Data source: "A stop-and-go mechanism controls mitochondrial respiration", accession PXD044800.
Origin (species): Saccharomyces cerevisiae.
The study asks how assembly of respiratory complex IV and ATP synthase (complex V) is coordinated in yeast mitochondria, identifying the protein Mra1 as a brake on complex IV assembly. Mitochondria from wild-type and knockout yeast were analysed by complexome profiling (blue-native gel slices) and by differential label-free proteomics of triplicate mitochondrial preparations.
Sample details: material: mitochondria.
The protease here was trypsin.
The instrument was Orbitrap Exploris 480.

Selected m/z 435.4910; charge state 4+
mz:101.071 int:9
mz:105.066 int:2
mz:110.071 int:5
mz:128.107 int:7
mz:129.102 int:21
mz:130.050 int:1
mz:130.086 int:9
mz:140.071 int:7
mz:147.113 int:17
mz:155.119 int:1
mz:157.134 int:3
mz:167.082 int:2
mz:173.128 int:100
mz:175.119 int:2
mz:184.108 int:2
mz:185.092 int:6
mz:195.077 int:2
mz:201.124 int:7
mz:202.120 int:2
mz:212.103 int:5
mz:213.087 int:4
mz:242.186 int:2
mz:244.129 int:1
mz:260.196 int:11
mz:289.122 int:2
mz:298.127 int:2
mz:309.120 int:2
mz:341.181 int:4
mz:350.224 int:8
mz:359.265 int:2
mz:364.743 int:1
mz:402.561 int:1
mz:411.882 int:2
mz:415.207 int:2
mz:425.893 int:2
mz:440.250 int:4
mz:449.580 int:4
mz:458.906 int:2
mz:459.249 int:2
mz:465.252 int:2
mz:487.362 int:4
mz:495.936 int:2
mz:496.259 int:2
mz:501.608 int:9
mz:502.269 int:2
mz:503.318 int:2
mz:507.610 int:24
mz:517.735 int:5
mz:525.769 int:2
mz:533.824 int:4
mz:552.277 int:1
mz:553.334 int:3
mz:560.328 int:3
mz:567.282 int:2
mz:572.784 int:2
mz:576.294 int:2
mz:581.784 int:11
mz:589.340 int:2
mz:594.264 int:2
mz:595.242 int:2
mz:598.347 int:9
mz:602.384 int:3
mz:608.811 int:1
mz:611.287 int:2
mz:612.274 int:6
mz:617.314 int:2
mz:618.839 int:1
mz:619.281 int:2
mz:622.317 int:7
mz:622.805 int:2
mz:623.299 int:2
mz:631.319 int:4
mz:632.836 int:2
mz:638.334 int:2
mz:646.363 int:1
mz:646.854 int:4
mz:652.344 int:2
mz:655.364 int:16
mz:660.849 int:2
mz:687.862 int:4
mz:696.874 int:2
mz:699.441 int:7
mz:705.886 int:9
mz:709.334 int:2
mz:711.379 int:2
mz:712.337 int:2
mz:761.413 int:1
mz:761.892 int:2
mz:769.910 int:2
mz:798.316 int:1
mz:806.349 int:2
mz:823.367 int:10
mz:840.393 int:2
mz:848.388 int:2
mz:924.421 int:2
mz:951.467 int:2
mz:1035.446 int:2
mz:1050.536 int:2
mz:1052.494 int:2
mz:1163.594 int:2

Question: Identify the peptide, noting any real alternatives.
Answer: SIQTNERPNPDKVLK
Reliability: 0.99

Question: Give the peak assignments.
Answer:
- y1, 147.113
- y2, 260.196
- y3, 359.265
- y4, 487.362
- y5, 602.384
- y6, 699.441
- y6²⁺, 350.224
- y9²⁺, 533.824
- y10²⁺, 598.347
- y11²⁺, 655.364
- y12²⁺, 705.886
- y13²⁺, 769.910
- b2, 201.124
- b7²⁺, 415.207
- y1-H2O, 129.102
- y1-NH3, 130.086
- y2-H2O, 242.186
- y10-H2O²⁺, 589.340
- y11-H2O²⁺, 646.363
- y11-NH3²⁺, 646.854
- y12-H2O²⁺, 696.874
- y13-NH3²⁺, 761.413
- a2, 173.128
- int. PN-CO, 184.108
- int. PD-CO, 185.092
- int. PN, 212.103
- int. PD, 213.087
- int. DK, 244.129
- int. PDK, 341.181
- int. PDKV, 440.250
- int. PNPDK, 552.277
- int. PDKVL, 553.334
- imm(Q), 101.071

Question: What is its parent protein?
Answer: Probable 2-methylcitrate dehydratase (PDH1, Q12428), residues 28 to 42.

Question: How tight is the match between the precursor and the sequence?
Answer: Compared with the calculated m/z (435.4916), the error amounts to -1.4 ppm.

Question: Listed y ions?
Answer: y1, y2, y3, y4, y5, y6, y9, y10, y11, y12 and y13.